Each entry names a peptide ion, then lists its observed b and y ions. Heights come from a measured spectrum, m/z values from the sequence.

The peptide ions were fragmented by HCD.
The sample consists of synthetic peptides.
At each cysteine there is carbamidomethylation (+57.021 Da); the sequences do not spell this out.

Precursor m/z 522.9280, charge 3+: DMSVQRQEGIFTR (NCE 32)
175.119, 3 "y1";
247.075, 8 "b2";
276.167, 1 "y2";
334.107, 3 "b3";
423.235, 7 "y3";
503.775, 5 "y8 2+";
536.319, 2 "y4";
567.804, 22 "y9 2+";
593.341, 9 "y5";
617.339, 18 "y10 2+";
660.855, 100 "y11 2+";
722.383, 3 "y6";
850.442, 2 "y7"

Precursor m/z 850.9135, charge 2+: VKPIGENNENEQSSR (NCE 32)
175.119, 5 "y1";
228.171, 7 "b2";
262.151, 4 "y2";
325.223, 1 "b3";
349.183, 9 "y3";
477.242, 10 "y4";
606.284, 4 "y5";
632.263, 2 "y11 2+";
688.805, 5 "y12 2+";
720.327, 17 "y6";
737.332, 100 "y13 2+";
801.379, 18 "y14 2+";
849.370, 9 "y7";
963.413, 12 "y8";
1077.456, 22 "y9";
1206.498, 11 "y10";
1263.520, 76 "y11";
1376.604, 15 "y12";
1473.656, 46 "y13"

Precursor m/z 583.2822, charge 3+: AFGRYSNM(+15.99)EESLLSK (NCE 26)
147.113, 5 "y1";
219.113, 11 "b2";
234.145, 18 "y2";
347.229, 10 "y3";
398.690, 3 "b7 2+";
432.235, 3 "b4";
460.313, 2 "y4";
472.208, 10 "b8 2+";
476.736, 6 "y8 2+";
536.729, 6 "b9 2+";
547.345, 18 "y5";
577.274, 8 "y10 2+";
595.299, 3 "b5";
644.767, 1 "b11 2+";
676.388, 25 "y6";
682.331, 4 "b6";
736.856, 1 "y12 2+";
757.851, 4 "b13 2+";
765.367, 100 "y13 2+";
796.374, 18 "b7";
805.430, 21 "y7";
838.901, 22 "y14 2+";
943.409, 1 "b8";
952.466, 3 "y8"

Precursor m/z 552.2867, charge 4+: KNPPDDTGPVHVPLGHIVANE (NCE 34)
148.060, 100 "y1";
243.145, 40 "b2";
262.103, 10 "y2";
276.642, 5 "b5 2+";
333.140, 2 "y3";
340.198, 38 "b3";
384.680, 9 "b7 2+";
437.251, 4 "b4";
545.293, 42 "y5";
552.278, 49 "b5";
554.618, 77 "b16 3+";
579.781, 37 "b11 2+";
592.313, 27 "b17 3+";
593.322, 6 "y11 2+";
625.336, 16 "b18 3+";
629.315, 31 "b12 2+";
649.015, 7 "b19 3+";
667.305, 53 "b6";
687.029, 4 "b20 3+";
719.894, 5 "y14 2+";
734.383, 4 "b14 2+";
762.894, 44 "b15 2+";
825.374, 9 "b8";
831.423, 46 "b16 2+";
852.457, 6 "y8";
949.510, 4 "y9";
1021.495, 10 "b10";
1257.622, 4 "b12"

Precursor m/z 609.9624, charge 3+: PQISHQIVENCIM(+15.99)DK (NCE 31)
147.113, 5 "y1";
226.119, 25 "b2";
262.140, 5 "y2";
282.150, 4 "b5 2+";
339.203, 5 "b3";
346.180, 100 "b6 2+";
402.722, 28 "b7 2+";
409.175, 13 "y3";
426.235, 2 "b4";
452.256, 8 "b8 2+";
516.777, 5 "b9 2+";
522.259, 8 "y4";
563.294, 24 "b5";
573.799, 2 "b10 2+";
682.290, 9 "y5";
691.352, 17 "b6";
701.826, 4 "y11 2+";
745.342, 4 "y12 2+";
796.333, 13 "y6";
801.884, 8 "y13 2+";
804.436, 11 "b7";
865.914, 5 "y14 2+";
903.505, 2 "b8";
925.375, 23 "y7";
1024.444, 26 "y8";
1137.528, 9 "y9";
1265.586, 1 "y10"

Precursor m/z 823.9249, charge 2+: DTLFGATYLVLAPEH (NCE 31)
156.077, 30 "y1";
217.082, 18 "b2";
285.119, 5 "y2";
330.166, 21 "b3";
382.172, 100 "y3";
453.209, 48 "y4";
477.234, 3 "b4";
534.256, 3 "b5";
566.293, 20 "y5";
665.362, 13 "y6";
706.341, 2 "b7";
778.446, 10 "y7";
869.404, 1 "b8";
941.509, 7 "y8";
982.488, 2 "b9";
1042.557, 10 "y9";
1113.594, 4 "y10";
1170.615, 14 "y11";
1317.684, 7 "y12"

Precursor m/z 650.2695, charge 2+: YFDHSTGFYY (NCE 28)
182.081, 67 "y1";
311.139, 4 "b2";
345.145, 47 "y2";
478.201, 3 "b8 2+";
559.733, 2 "b9 2+";
563.225, 6 "b4";
650.257, 6 "b5";
751.305, 4 "b6";
808.326, 20 "b7";
955.394, 100 "b8";
989.400, 3 "y8";
1118.458, 39 "b9";
1136.468, 1 "y9"